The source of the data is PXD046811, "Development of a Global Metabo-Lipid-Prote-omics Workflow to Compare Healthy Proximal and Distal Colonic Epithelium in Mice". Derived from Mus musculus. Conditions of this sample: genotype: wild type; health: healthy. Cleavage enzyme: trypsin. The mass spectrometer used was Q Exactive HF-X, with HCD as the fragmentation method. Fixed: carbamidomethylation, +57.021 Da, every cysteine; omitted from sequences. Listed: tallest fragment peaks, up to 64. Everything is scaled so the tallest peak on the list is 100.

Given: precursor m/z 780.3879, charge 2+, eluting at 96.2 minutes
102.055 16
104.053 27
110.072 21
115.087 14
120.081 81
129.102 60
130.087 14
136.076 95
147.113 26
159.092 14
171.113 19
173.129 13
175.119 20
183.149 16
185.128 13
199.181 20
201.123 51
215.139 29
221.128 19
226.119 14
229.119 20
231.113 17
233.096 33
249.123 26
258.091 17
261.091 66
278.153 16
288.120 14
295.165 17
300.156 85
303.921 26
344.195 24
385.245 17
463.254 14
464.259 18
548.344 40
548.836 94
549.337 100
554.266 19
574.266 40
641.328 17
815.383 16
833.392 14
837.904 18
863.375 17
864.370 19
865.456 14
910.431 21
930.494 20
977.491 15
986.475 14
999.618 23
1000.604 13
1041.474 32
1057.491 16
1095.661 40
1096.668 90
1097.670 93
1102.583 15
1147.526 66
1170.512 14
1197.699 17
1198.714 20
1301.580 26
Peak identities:
175.119	y1
1147.526	y9
574.266	y9 2+
185.128	b2
300.156	b3
102.055	imm(E)
104.053	imm(M)
Best candidate: LADLPCELQDMVR
P(correct): 90%
Runners-up: none in contention
Formula: C65H110N18O22S2
Theoretical neutral mass: 1558.7483 Da
Precursor error: +8.3 ppm
Matched intensity: 14%
Cleavages seen: 4 of 12
Source protein: Tight junction-associated protein 1 (Tjap1, Q9DCD5)
Measured neutral mass: 1558.761 Da